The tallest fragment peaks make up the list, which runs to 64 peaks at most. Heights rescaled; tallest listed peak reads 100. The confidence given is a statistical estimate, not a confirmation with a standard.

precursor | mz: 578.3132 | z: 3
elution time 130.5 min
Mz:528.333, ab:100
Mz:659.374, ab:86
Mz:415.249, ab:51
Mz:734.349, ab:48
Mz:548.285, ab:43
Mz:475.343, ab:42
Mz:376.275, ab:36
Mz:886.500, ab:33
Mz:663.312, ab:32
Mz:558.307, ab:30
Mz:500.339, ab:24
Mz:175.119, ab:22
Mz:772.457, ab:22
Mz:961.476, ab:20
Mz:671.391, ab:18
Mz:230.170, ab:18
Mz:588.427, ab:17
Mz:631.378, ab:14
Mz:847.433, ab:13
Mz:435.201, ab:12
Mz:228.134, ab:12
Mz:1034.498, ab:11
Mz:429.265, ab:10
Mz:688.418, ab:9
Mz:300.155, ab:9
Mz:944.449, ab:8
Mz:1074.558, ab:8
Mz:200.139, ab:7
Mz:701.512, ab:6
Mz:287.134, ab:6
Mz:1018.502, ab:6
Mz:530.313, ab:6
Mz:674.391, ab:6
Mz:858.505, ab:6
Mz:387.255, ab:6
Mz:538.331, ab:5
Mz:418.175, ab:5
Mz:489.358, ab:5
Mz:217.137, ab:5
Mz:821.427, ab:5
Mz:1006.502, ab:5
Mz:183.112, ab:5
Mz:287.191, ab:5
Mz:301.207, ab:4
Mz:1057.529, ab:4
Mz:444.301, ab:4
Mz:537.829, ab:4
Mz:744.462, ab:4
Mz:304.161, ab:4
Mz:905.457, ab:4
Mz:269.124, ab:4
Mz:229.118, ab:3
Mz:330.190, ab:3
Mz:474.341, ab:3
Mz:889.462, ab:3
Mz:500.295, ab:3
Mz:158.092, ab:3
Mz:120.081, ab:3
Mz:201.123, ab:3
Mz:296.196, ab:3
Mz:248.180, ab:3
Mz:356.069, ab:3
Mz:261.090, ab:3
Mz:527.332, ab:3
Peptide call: [TMT6plex]-GQLMLNLADLMER, probability 0.99
Chemical formula: C71[13C]4H130N19[15N]O22S2
Explained intensity: 69%
Residues whose order the peaks leave open: none
Fragment annotation: 158.092 -> y1-17, 175.119 -> y1, 200.139 -> internal-LN-28, 201.123 -> internal-DL-28, 228.134 -> internal-LN, 229.118 -> internal-DL, 230.170 -> whole tag, 261.090 -> internal-ME, 287.134 -> y2-17, 287.191 -> b1, 300.155 -> internal-LAD, 304.161 -> y2, 387.255 -> a2, 415.249 -> b2, 418.175 -> y3-17, 435.201 -> y3, 500.339 -> a3, 528.333 -> b3, 548.285 -> y4, 631.378 -> a4, 659.374 -> b4, 663.312 -> y5, 734.349 -> y6, 744.462 -> a5, 772.457 -> b5, 847.433 -> y7, 858.505 -> a6, 886.500 -> b6, 944.449 -> y8-17, 961.476 -> y8, 1057.529 -> y9-17, 1074.558 -> y9

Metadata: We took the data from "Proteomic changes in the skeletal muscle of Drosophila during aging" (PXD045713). Taxonomy: Drosophila melanogaster. Sample conditions: run type: fraction series; strain: w1118; material: thorax (skeletal muscle), male; mixed conditions: age 1 week and 8 weeks; fraction: 7. Cleavage enzyme: trypsin. How were the spectra acquired? On Orbitrap Fusion, using HCD.